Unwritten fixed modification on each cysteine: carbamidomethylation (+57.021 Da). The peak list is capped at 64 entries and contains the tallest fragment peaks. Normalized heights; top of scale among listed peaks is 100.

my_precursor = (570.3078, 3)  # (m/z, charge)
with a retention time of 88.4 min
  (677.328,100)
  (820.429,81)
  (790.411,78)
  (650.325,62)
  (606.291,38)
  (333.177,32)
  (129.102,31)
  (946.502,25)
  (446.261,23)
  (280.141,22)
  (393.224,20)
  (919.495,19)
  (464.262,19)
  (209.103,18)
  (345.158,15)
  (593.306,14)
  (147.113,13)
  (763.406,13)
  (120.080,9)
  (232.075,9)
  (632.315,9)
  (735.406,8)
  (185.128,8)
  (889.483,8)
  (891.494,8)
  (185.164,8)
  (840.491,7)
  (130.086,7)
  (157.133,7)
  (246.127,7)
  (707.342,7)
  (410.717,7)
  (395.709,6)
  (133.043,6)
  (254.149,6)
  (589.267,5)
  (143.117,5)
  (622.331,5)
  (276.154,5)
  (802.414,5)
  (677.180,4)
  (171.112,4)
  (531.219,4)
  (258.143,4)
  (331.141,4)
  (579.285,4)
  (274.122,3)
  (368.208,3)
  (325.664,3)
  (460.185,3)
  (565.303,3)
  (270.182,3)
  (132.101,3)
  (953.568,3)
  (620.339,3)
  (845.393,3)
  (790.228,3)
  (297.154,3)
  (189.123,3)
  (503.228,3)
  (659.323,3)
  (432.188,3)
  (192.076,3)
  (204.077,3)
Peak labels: y1-H2O (129.102), y1-NH3 (130.086), immonium C(cam) (133.043), int(GL-CO) (143.117), y1 (147.113), int(AL-CO) (157.133), int(GL) (171.112), int(AL) (185.128), b2 (209.103), int(AC) (232.075), int(CI-CO) (246.127), y2-H2O (258.143), int(LGV) (270.182), int(CI) (274.122), y2 (276.154), b3 (280.141), b6++ (297.154), b7++ (325.664), int(CIG) (331.141), y3 (333.177), int(IAC) (345.158), b4 (393.224), y7++ (395.709), b9++ (410.717), y4 (446.261), int(CIGE) (460.185), b5 (464.262), y5-NH3 (589.267), b6 (593.306), y5 (606.291), a7 (622.331), b7-H2O (632.315), b7 (650.325), y6-H2O (659.323), y6 (677.328), b8 (763.406), y7 (790.411), b9-H2O (802.414), b9 (820.429), y8 (889.483), b10 (919.495), y9 (946.502)
Sequence: AHALAEGLGVIACIGEK, 99%
PTMs: only the fixed ones
Monoisotopic mass: 1707.8978 Da
Precursor error: +2.2 ppm
Bond coverage: 15 of 16
Precursor neutral mass: 1707.902 Da

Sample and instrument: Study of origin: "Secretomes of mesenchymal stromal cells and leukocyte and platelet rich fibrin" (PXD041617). The material is from Homo sapiens. Experimental condition: material: L-PRF conditioned medium; extract: conditioned medium, 3 kDa ultrafiltration. The proteins underwent trypsin digestion. Run on LTQ Orbitrap Elite, fragmented with HCD.